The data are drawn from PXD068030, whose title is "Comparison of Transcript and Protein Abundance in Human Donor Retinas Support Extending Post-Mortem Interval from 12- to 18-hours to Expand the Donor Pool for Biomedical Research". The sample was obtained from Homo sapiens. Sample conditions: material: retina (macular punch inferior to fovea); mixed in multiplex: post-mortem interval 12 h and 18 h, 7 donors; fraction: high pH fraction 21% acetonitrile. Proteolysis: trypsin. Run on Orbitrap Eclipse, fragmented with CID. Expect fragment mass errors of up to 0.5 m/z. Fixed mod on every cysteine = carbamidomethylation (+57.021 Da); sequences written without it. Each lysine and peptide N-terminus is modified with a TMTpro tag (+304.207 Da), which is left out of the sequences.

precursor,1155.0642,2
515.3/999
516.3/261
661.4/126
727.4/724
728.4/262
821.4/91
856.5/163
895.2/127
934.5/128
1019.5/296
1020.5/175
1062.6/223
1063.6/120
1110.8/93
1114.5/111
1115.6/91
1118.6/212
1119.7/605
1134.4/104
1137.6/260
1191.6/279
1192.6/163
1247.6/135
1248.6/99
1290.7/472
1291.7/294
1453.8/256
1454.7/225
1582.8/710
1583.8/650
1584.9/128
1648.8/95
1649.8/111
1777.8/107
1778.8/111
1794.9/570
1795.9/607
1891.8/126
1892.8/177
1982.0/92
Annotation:
ion	m/z
y4	515.3
y6	727.4
y7	856.5
y8	1019.5
y9	1118.6
y10	1247.6
y13	1648.8
y14	1777.8
y15	1891.8
b3	661.4
b4	821.4
b5	934.5
b6	1062.6
b7	1191.6
b8	1290.7
b9	1453.8
b10	1582.8
b12	1794.9
y4 13C	516.3
y6 13C	728.4
y8 13C	1020.5
b6 13C	1063.6
b7 13C	1192.6
y10 13C	1248.6
b8 13C	1291.7
b9 13C	1454.7
b10 13C	1583.8
y13 13C	1649.8
y14 13C	1778.8
b12 13C	1795.9
y15 13C	1892.8
Sequence: LNECLQEVYEPDWPGR (confidence 0.99)
PTMs: only the fixed ones
Elemental formula: C96[13C]7H154N24[15N]2O32S
Mass error: +0.9 ppm
Bond coverage: 11 of 15
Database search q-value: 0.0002
Order not shown by the fragments: P11-D12, W13-R16